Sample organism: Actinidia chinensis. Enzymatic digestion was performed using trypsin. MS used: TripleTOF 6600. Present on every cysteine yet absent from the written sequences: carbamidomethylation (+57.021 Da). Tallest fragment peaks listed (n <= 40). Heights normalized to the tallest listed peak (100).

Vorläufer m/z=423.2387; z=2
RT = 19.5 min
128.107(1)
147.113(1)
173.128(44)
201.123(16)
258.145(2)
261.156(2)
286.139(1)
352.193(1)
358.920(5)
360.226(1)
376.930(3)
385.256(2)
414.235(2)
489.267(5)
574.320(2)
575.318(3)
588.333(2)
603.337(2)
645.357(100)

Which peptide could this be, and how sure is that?
SIGVEVNK (confidence 0.99)

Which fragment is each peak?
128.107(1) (unknown)
147.113(1) (y1)
173.128(44) (a2)
201.123(16) (b2)
258.145(2) (b3)
261.156(2) (y2)
286.139(1) (internal GVE)
352.193(1) (unknown)
358.920(5) (unknown)
360.226(1) (y3)
376.930(3) (unknown)
385.256(2) (unknown)
414.235(2) (precursor-H2O++)
489.267(5) (y4)
574.320(2) (unknown)
575.318(3) (unknown)
588.333(2) (y5)
603.337(2) (unknown)
645.357(100) (y6)

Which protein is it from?
60S ribosomal protein like (CEY00_Acc31522, A0A2R6PBV5), residues 71 to 78; number of other genes with the same peptide: 1.

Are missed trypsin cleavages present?
The peptide contains none.